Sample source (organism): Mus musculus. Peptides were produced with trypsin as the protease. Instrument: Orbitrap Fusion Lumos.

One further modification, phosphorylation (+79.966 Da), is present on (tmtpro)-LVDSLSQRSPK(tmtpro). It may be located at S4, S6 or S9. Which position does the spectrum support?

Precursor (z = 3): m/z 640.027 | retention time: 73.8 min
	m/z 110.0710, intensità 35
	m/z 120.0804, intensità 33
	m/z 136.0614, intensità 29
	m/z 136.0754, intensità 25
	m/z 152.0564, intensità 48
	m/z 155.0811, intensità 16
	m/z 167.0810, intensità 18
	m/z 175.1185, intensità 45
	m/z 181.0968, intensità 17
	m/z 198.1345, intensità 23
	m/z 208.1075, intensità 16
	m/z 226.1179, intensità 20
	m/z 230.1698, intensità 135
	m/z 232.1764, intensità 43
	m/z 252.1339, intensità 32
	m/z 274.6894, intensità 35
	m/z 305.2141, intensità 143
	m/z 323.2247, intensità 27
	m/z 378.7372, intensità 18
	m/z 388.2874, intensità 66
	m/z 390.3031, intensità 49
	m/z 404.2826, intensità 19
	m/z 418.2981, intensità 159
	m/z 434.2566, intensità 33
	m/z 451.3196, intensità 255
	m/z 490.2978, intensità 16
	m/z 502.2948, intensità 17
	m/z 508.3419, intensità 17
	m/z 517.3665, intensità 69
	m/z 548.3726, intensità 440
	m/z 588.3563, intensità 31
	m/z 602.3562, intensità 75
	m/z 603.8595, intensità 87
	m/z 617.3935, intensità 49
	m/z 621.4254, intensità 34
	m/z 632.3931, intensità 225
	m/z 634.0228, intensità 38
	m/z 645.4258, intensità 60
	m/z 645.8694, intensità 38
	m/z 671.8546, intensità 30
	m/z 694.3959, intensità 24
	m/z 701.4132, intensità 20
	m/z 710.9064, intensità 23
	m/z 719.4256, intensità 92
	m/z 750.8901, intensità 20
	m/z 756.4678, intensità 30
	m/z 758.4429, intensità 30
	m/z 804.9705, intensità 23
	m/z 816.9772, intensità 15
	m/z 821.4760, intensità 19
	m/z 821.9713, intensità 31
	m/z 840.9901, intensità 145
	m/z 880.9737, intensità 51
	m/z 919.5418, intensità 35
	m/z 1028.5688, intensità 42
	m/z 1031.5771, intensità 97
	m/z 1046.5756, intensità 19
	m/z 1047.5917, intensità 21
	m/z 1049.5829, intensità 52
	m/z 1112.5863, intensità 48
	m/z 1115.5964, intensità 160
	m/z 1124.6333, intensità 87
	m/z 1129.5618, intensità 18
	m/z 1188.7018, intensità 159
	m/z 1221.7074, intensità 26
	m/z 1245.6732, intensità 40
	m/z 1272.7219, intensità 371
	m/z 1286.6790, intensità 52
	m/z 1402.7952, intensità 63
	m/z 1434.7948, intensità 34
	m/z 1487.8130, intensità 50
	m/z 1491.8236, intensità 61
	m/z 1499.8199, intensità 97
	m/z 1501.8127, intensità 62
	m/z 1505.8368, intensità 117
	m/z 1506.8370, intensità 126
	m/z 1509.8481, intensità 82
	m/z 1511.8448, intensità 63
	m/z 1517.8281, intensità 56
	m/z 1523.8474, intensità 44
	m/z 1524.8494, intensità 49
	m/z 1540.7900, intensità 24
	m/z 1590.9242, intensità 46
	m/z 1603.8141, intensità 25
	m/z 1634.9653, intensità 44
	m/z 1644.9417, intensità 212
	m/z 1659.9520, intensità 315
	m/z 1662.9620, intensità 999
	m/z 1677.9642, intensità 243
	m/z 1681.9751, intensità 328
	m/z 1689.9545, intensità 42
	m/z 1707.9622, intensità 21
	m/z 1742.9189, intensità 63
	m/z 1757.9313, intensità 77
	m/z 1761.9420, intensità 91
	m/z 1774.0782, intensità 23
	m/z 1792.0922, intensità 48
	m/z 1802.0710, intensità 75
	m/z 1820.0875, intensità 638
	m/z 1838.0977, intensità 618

Position of the modification: S9. Written out: (tmtpro)-LVDSLSQRS(ph)PK(tmtpro). b8^2 at 602.3562, b6 at 919.5418 and b7 at 1047.5917 will fit S9 but will not fit S6. The site that agrees with b8^2 at 602.3562, b4 at 719.4256 and b6 at 919.5418 is S9 and not S4.

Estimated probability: 99%
Assigned peaks:
274.69	y2^2
305.21	cleaved tag
390.30	a1
418.30	b1
451.32	y1
517.37	b2
548.37	y2
602.36	b8^2
617.39	y3-H3PO4
632.39	b3
634.02	precursor-H2O^3
701.41	b4-H2O
719.43	b4
750.89	y10^2
919.54	b6
1047.59	b7
1188.70	y8-H3PO4
1272.72	b9-H3PO4
1286.68	y8
1402.80	y10-H3PO4